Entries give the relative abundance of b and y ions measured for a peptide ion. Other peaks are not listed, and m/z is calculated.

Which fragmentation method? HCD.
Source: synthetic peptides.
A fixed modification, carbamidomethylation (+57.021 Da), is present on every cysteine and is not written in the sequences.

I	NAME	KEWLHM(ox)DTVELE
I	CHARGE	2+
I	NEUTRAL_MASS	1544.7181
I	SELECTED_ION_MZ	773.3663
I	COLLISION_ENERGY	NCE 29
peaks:
148.060 <267> y1+
258.145 <41> b2+
261.145 <362> y2+
390.187 <46> y3+
444.224 <31> b3+
478.718 <48> b7++
529.242 <211> b8++
557.308 <89> b4+
578.776 <257> b9++
590.303 <9> y5+
643.298 <999> b10++
694.367 <93> b5+
699.840 <312> b11++
841.403 <33> b6+
956.429 <47> b7+
989.424 <40> y8+
1057.477 <48> b8+
1156.546 <114> b9+
1285.588 <165> b10+
1288.588 <13> y10+

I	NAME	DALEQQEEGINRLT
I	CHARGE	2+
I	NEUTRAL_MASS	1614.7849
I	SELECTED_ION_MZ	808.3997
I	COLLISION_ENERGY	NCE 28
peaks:
120.066 <34> y1+
187.071 <632> b2+
233.150 <93> y2+
300.155 <999> b3+
389.251 <294> y3+
429.198 <608> b4+
503.294 <974> y4+
530.275 <38> y9++
557.257 <236> b5+
594.304 <134> y10++
616.378 <174> y5+
658.826 <65> y11++
673.399 <957> y6+
685.315 <194> b6+
692.329 <262> b12++
715.368 <98> y12++
748.871 <44> b13++
750.886 <8> y13++
802.442 <631> y7+
814.358 <162> b7+
931.484 <702> y8+
943.400 <70> b8+
1000.422 <61> b9+
1059.543 <597> y9+
1113.506 <46> b10+
1187.601 <443> y10+
1227.549 <6> b11+
1316.644 <87> y11+

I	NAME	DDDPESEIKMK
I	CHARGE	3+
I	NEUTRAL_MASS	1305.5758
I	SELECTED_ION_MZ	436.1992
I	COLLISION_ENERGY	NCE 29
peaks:
147.113 <962> y1+
231.061 <510> b2+
278.153 <190> y2+
346.088 <51> b3+
406.248 <92> y3+
481.255 <999> y8++
519.332 <208> y4+
538.768 <94> y9++
735.407 <483> y6+
864.450 <223> y7+

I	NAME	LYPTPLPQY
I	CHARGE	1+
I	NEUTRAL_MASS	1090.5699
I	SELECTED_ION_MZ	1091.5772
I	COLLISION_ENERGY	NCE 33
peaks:
182.081 <1> y1+
277.155 <44> b2+
310.140 <43> y2+
374.207 <25> b3+
407.193 <999> y3+
475.255 <15> b4+
520.277 <30> y4+
572.308 <30> b5+
617.329 <187> y5+
685.392 <37> b6+
718.377 <18> y6+
782.445 <2> b7+
815.430 <98> y7+
910.503 <4> b8+
978.493 <19> y8+

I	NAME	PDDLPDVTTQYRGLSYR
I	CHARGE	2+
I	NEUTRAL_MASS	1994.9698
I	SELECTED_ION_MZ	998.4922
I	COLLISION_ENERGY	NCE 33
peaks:
175.119 <111> y1+
213.087 <57> b2+
328.114 <292> b3+
338.182 <9> y2+
425.214 <12> y3+
441.198 <80> b4+
595.320 <63> y5+
622.823 <32> y10++
653.278 <42> b6+
672.357 <598> y11++
729.870 <24> y12++
752.346 <10> b7+
778.397 <189> y13++
834.939 <999> y14++
892.452 <488> y15++
914.484 <8> y7+
949.966 <10> y16++
1143.591 <9> y9+
1244.638 <11> y10+
1343.707 <11> y11+

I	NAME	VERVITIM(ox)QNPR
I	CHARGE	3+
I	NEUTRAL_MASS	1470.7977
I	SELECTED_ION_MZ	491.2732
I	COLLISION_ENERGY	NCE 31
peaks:
136.589 <6> y2++
175.119 <139> y1+
193.113 <11> b3++
229.118 <34> b2+
242.648 <31> b4++
257.640 <22> y4++
272.172 <449> y2+
299.190 <31> b5++
331.158 <196> y5++
349.713 <137> b6++
385.219 <102> b3+
386.215 <376> y3+
387.700 <111> y6++
406.255 <34> b7++
438.224 <20> y7++
479.773 <23> b8++
484.288 <171> b4+
514.273 <999> y4+
600.824 <10> b10++
622.351 <74> y10++
661.309 <862> y5+
686.872 <141> y11++
698.420 <754> b6+
774.393 <113> y6+
811.504 <301> b7+
875.440 <52> y7+
958.539 <43> b8+
1086.598 <8> b9+

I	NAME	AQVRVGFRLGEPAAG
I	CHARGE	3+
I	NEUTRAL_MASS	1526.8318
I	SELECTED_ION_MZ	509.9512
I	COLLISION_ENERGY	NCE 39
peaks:
147.076 <232> y2+
200.103 <122> b2+
218.114 <7> y3+
228.140 <5> b4++
299.171 <13> b3+
315.166 <13> y4+
455.272 <29> b4+
457.770 <61> b8++
514.312 <10> b9++
542.822 <80> b10++
554.341 <9> b5+
607.344 <999> b11++
611.362 <8> b6+
655.870 <185> b12++
664.875 <11> y13++
691.389 <210> b13++
726.907 <11> b14++
758.431 <18> b7+

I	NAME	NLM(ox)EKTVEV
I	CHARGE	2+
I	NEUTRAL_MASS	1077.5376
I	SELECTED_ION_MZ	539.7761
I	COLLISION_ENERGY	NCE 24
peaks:
118.086 <356> y1+
228.134 <377> b2+
247.129 <315> y2+
346.197 <34> y3+
367.181 <22> b6++
375.170 <128> b3+
416.715 <51> b7++
426.213 <66> y7++
447.245 <15> y4+
481.237 <712> b8++
482.755 <249> y8++
504.212 <81> b4+
575.340 <92> y5+
632.307 <67> b5+
704.383 <303> y6+
733.355 <155> b6+
832.423 <706> b7+
851.418 <999> y7+
961.466 <599> b8+

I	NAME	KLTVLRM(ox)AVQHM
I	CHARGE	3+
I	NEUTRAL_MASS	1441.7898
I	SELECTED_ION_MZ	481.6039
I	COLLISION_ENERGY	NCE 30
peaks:
150.058 <186> y1+
242.186 <91> b2+
287.117 <411> y2+
343.234 <17> b3+
415.176 <47> y3+
442.302 <12> b4+
444.713 <12> y7++
465.284 <26> b8++
501.255 <56> y8++
514.244 <23> y4+
514.818 <72> b9++
550.789 <112> y9++
578.847 <236> b10++
585.281 <27> y5+
601.313 <999> y10++
647.377 <82> b11++
657.855 <764> y11++
732.317 <17> y6+
1156.687 <15> b10+

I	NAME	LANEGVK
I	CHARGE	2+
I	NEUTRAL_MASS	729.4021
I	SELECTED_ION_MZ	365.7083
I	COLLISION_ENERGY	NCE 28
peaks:
147.113 <68> y1+
185.128 <122> b2+
546.288 <534> y5+
617.325 <999> y6+

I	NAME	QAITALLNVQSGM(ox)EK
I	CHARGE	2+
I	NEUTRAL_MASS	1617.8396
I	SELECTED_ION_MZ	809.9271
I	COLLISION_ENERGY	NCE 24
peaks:
147.113 <22> y1+
200.103 <345> b2+
276.155 <53> y2+
313.187 <506> b3+
414.235 <135> b4+
423.191 <46> y3+
480.212 <157> y4+
485.272 <264> b5+
567.244 <362> y5+
567.795 <16> y10++
598.356 <307> b6+
603.313 <17> y11++
653.837 <52> y12++
695.303 <397> y6+
710.379 <76> y13++
711.440 <163> b7+
794.371 <285> y7+
825.483 <78> b8+
908.414 <999> y8+
924.551 <132> b9+
1021.498 <979> y9+
1052.610 <65> b10+
1134.582 <566> y10+
1139.642 <18> b11+
1205.620 <329> y11+
1306.667 <630> y12+
1419.751 <140> y13+